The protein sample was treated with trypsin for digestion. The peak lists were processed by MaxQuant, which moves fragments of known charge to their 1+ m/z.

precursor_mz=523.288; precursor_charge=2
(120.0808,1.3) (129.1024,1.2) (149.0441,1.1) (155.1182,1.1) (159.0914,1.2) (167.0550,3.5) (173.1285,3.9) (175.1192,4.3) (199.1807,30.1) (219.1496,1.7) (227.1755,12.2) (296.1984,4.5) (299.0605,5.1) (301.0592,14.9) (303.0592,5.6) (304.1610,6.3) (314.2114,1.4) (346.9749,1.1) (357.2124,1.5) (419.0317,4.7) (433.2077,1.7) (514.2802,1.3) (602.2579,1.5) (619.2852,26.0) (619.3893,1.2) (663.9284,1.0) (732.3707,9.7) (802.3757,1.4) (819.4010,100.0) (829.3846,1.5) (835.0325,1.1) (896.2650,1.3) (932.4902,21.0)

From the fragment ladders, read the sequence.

Charge 2+ and m/z 523.288 put the neutral mass of the precursor at 1044.561 Da.

y ladder as read from the C-terminus, with water plus a proton (19.018) as the base:
y1 175.1192: +156.1014 = R
y2 304.1610: +129.0418 = E
y3 433.2077: +129.0467 = E
y4 619.2852: +186.0775 = W
y5 732.3707: +113.0855 = L/I
y6 819.4010: +87.0303 = S
y7 932.4902: +113.0892 = L/I
Difference between MH+ and the last y ion: 113.08 = L/I

b fragments, read from the N-terminus, starting with one proton (1.007):
b2 227.1755: +226.1682 = perhaps L/I + L/I
b3 314.2114: +87.0359 = S

Match = ILSIWEER, mass (calc.) = 1044.560 Da. The mass differences alone cannot distinguish L from I.

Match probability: 0.99
Annotation:
* 159.0914 = imm(W)
* 175.1192 = y1
* 199.1807 = a2
* 227.1755 = b2
* 296.1984 = b3-18
* 304.1610 = y2
* 314.2114 = b3
* 433.2077 = y3
* 514.2802 = prec-18^2
* 602.2579 = y4-17
* 619.2852 = y4
* 732.3707 = y5
* 802.3757 = y6-17
* 819.4010 = y6
* 932.4902 = y7